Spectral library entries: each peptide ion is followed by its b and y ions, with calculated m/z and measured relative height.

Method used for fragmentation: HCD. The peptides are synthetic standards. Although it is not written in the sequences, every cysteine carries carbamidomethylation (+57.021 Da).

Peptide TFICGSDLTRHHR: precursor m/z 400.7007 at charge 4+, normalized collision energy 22
175.119	7	y1
249.123	27	b2
273.828	6	y6(3+)
303.173	1	y4(2+)
312.170	6	y7(3+)
312.178	6	y2
341.181	5	y8(3+)
353.696	14	y5(2+)
360.188	2	y9(3+)
362.207	6	b3
410.238	26	y6(2+)
413.532	36	y10(3+)
451.226	70	y11(3+)
467.752	40	y7(2+)
500.249	8	y12(3+)
511.268	17	y8(2+)
539.779	78	y9(2+)
619.794	100	y10(2+)
676.336	2	y11(2+)

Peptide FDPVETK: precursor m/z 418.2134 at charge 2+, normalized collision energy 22
147.113	1	y1
248.160	4	y2
263.103	43	b2
287.166	52	y5(2+)
344.679	1	y6(2+)
360.155	1	b3
377.203	2	y3
459.224	1	b4
476.271	3	y4
573.324	100	y5
588.266	1	b5
688.351	9	y6

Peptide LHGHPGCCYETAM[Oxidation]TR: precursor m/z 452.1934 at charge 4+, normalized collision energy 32
175.119	43	y1
251.150	75	b2
276.167	40	y2
298.147	10	y5(2+)
300.156	12	b6(2+)
308.172	16	b3
380.171	49	b7(2+)
423.202	73	y3
445.231	60	b4
460.187	100	b8(2+)
494.239	73	y4
541.718	23	b9(2+)
595.287	94	y5
599.305	14	b6
606.240	18	b10(2+)
724.329	19	y6
759.336	10	b7
919.366	9	b8

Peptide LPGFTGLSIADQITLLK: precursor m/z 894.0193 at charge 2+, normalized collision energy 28
147.113	19	y1
211.144	35	b2
260.197	19	y2
268.166	8	b3
373.281	12	y3
415.234	17	b4
474.329	11	y4
516.282	16	b5
573.303	17	b6
686.387	25	b7
715.471	11	y6
773.419	16	b8
837.477	100	y16(2+)
886.503	16	b9
901.535	30	y8
1014.619	17	y9
1101.651	48	y10
1271.757	27	y12
1372.805	27	y13

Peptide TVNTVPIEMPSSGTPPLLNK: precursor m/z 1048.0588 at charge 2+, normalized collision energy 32
201.123	23	b2
315.166	20	b3
416.214	31	b4
515.282	4	b5
584.377	4	y5
681.429	100	y6
839.499	4	y8
1110.615	34	y11
1241.656	7	y12
1370.698	9	y13
1580.835	55	y15

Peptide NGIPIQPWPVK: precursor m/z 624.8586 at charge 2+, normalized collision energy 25
147.113	8	y1
172.072	21	b2
285.156	50	b3
343.234	2	y3
482.784	32	y8(2+)
539.326	5	y9(2+)
626.366	6	y5
754.425	2	y6
964.561	100	y8

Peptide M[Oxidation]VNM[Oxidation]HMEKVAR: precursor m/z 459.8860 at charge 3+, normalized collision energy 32
175.119	28	y1
237.163	5	y4(2+)
246.156	22	y2
247.111	4	b2
345.224	39	y3
361.154	3	b3
367.205	21	y6(2+)
435.734	50	y7(2+)
473.319	51	y4
509.252	32	y8(2+)
566.273	100	y9(2+)
602.362	60	y5
615.808	26	y10(2+)
733.403	55	y6
870.461	30	y7

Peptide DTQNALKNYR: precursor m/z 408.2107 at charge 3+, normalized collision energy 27
175.119	8	y1
217.082	21	b2
290.664	16	y4(2+)
338.182	17	y2
347.206	14	y5(2+)
382.724	21	y6(2+)
439.746	80	y7(2+)
452.225	71	y3
503.775	100	y8(2+)
530.221	4	b5
554.299	34	y9(2+)
580.320	55	y4
693.404	25	y5
764.441	20	y6
878.484	13	y7